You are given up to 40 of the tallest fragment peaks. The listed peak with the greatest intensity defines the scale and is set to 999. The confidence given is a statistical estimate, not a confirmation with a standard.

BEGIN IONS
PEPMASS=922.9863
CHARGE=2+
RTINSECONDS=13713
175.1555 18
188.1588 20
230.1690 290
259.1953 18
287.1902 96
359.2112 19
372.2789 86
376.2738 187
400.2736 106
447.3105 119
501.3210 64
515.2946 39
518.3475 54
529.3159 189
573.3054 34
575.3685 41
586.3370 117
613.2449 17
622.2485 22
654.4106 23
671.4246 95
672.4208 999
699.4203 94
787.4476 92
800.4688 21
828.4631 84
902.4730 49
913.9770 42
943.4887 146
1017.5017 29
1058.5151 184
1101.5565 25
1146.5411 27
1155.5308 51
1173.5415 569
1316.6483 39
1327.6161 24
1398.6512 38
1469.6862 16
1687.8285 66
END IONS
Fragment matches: 230.1690 = intact tag; 259.1953 = a1; 287.1902 = b1; 372.2789 = a2; 376.2738 = y1; 400.2736 = b2; 447.3105 = y2; 501.3210 = a3; 518.3475 = y3; 529.3159 = b3; 575.3685 = y4; 586.3370 = b4; 671.4246 = a5; 672.4208 = y5; 699.4203 = b5; 787.4476 = y6; 800.4688 = a6; 828.4631 = b6; 902.4730 = y7; 913.9770 = precursor-H2O^2; 943.4887 = b7; 1017.5017 = y8; 1058.5151 = b8; 1146.5411 = y9; 1155.5308 = b9-H2O; 1173.5415 = b9; 1316.6483 = y11; 1327.6161 = b11; 1398.6512 = b12; 1469.6862 = b13
Top hit: (+229.16)-GLEGLEDDDPGAAK(+229.16) [0.99]
PTMs: a TMT 6/10/11-plex tag on the N-terminus and a TMT 6/10/11-plex tag on K14
Molecular formula: C73[13C]8H131N17[15N]2O29
Theoretical neutral mass: 1843.9569 Da
Error: +0.6 ppm
Share of listed intensity explained: 93%
Bond coverage: 13 of 13
Protein: Uncharacterized protein (CHLRE_05g239500v5, A0A2K3DT34)
Protein positions: 207-220
Organism: Chlamydomonas reinhardtii
Order not fixed by the main ion series: none

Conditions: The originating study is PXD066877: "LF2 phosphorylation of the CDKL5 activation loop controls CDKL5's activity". The biological source of the sample is Chlamydomonas reinhardtii. Conditions of this sample: method: TMT 6-plex, Q Exactive Plus. Proteolytic enzyme: trypsin. Fragmentation | HCD.